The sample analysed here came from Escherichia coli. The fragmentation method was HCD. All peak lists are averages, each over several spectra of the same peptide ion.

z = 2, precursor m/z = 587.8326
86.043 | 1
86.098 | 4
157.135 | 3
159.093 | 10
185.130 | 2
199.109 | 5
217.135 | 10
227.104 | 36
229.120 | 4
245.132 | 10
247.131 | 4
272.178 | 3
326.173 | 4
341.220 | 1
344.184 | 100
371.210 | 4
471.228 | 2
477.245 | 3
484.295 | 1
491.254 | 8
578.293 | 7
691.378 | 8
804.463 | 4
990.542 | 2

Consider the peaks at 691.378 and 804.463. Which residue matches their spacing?
A difference of 113.085 is observed; it matches leucine or isoleucine (L/I), residue mass 113.084.

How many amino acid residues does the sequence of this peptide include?
11 residues long.

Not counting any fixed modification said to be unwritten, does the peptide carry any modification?
No reportable modification.

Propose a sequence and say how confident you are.
ALWLLTGSASR
How sure: very high

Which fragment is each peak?
477.245 (y5), 578.293 (y6 +T), 691.378 (y7 +L), 804.463 (y8 +L), 990.542 (y9 +W), 185.130 (b2 +AL), 371.210 (b3 +W), 484.295 (b4 +L), 157.135 (a2), 86.098 (immonium L/I), 159.093 (immonium W)

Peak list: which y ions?
y5, y6, y7, y8 and y9.

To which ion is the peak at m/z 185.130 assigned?
The annotation at m/z 185.130 is b2, which stands for the first 2 residues (AL), charge 1+.